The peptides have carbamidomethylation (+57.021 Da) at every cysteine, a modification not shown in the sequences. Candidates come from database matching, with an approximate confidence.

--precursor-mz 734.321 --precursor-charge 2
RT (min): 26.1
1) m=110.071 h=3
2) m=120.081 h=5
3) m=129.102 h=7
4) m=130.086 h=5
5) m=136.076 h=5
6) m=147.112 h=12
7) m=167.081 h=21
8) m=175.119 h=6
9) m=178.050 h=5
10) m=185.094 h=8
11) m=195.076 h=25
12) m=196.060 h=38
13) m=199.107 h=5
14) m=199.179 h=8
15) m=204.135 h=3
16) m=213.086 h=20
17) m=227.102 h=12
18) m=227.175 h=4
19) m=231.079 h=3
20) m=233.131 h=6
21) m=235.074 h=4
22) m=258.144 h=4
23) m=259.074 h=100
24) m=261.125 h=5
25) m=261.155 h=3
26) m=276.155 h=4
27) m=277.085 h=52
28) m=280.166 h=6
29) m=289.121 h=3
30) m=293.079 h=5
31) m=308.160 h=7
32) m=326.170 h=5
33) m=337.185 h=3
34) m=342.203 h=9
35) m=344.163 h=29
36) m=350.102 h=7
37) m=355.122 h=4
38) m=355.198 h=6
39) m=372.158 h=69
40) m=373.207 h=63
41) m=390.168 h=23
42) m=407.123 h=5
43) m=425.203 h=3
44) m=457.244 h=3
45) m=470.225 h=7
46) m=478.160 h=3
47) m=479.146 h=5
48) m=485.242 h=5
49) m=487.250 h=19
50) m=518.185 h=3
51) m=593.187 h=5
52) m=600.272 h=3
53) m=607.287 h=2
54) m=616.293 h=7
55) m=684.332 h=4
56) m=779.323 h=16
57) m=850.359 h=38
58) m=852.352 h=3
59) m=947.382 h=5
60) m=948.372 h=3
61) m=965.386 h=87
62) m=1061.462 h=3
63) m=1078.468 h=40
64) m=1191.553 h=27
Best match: EM[Oxidation]LLDAM[Dioxidation]ENPEK (0.90)
Elemental formula: C59H98N14O25S2
Matched intensity: 78%
Backbone bonds with an ion: 10 of 11
Observed mass: 1466.627 Da
Assigned peaks: 129.102 (y1-H2O), 130.086 (y1-NH3), 147.112 (y1), 199.107 (internal PE-CO), 199.179 (internal LL-CO), 213.086 (b2-CH4SO), 227.102 (internal PE), 227.175 (internal LL), 233.131 (internal M[Oxidation]L-CO), 235.074 (internal AM[Dioxidation]), 258.144 (y2-H2O), 259.074 (b2-H2O), 261.125 (internal M[Oxidation]L), 276.155 (y2), 277.085 (b2), 293.079 (internal M[Dioxidation]E), 326.170 (b3-CH4SO), 342.203 (internal LLD), 350.102 (internal DAM[Dioxidation]), 355.198 (y3-H2O), 372.158 (b3-H2O), 373.207 (y3), 390.168 (b3), 407.123 (internal M[Dioxidation]EN), 470.225 (y4-NH3), 478.160 (internal AM[Dioxidation]EN), 479.146 (internal DAM[Dioxidation]E), 485.242 (b4-H2O), 487.250 (y4), 600.272 (b5-H2O), 616.293 (y5), 779.323 (y6), 850.359 (y7), 852.352 (b7), 947.382 (y8-H2O), 965.386 (y8), 1078.468 (y9), 1191.553 (y10)

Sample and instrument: Protease used: trypsin. Instrument used: Q Exactive. Fragmentation used: HCD.